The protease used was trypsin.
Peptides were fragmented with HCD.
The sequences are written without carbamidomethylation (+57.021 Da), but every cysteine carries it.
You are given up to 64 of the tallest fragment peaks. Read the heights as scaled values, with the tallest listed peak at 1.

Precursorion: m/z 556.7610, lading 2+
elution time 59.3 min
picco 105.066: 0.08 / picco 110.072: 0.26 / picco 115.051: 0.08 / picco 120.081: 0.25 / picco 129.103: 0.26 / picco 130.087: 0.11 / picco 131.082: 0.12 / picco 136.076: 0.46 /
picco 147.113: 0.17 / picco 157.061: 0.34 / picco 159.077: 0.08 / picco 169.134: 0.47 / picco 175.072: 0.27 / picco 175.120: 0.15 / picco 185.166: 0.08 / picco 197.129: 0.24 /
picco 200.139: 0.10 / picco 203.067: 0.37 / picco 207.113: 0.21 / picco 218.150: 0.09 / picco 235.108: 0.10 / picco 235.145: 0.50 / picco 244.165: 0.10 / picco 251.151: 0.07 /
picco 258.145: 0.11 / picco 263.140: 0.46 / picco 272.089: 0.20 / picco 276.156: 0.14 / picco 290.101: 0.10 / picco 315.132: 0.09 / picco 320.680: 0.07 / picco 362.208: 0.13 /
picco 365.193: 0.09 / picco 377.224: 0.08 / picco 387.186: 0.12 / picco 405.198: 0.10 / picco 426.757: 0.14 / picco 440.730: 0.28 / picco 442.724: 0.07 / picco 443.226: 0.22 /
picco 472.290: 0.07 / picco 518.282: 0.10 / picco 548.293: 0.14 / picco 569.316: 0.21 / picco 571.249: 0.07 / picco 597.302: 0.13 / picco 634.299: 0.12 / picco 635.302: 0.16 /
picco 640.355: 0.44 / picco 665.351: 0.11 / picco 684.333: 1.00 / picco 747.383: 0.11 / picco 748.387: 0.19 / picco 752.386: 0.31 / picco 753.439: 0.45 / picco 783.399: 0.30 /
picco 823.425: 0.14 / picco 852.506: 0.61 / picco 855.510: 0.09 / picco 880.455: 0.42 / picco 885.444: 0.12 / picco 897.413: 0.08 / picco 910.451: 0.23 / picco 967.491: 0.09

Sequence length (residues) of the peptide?
Peptide length = 10 residues.

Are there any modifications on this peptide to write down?
No, there is none to report.

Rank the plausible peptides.
SDSASFLEEK [almost certain, 99%]

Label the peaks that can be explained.
Imm-F at 120.08; y1-H2O at 129.10; y1-NH3 at 130.09; y1 at 147.11; a2 at 175.07; b2 at 203.07; y2-H2O at 258.15; b3-H2O at 272.09; y2 at 276.16; b3 at 290.10; y3-H2O at 387.19; y3 at 405.20; y4 at 518.28; y5 at 665.35; y6 at 752.39; y7 at 823.43; y8 at 910.45

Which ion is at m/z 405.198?
The peak at m/z 405.198 comes from y3, that is, the last 3 residues (EEK), charge 1+.

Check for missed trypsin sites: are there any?
No, none.

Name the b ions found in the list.
b2 and b3.

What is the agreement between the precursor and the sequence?
Error in ppm: +3.7 (calculated m/z 556.7589).